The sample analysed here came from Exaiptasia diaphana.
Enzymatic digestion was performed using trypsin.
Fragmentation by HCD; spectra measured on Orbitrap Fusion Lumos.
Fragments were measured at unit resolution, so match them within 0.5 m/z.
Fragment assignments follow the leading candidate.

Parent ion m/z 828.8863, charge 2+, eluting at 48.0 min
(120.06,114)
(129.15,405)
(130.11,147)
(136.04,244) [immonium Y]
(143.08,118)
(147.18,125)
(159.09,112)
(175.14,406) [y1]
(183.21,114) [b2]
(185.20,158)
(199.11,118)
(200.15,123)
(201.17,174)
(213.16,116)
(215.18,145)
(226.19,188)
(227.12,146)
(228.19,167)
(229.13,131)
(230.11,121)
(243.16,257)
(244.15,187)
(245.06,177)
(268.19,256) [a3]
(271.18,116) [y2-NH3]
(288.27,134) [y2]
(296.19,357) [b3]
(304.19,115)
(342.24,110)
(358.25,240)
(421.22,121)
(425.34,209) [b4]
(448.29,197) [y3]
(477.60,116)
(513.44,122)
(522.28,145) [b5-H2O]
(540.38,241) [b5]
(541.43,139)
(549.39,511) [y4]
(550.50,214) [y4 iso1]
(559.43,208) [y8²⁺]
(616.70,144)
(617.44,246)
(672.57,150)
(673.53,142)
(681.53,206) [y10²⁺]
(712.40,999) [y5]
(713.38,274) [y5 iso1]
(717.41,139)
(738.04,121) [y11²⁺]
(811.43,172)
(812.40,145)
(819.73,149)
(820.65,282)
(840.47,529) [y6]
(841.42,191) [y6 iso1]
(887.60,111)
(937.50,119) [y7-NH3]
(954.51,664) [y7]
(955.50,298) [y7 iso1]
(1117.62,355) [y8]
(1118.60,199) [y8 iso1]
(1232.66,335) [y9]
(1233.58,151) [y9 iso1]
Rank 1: [-17.0265]-QAIEDYNKYTC[+57.0215]IR 0.99
Chemical formula: C72H109N19O24S; Precursor error: -2.0 ppm; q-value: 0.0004; Protein match: Metalloendopeptidase (A0A913XVT5); Organism: Exaiptasia diaphana; Neutral mass: 1655.758 Da; Order not fixed by the main ion series: Q1-A2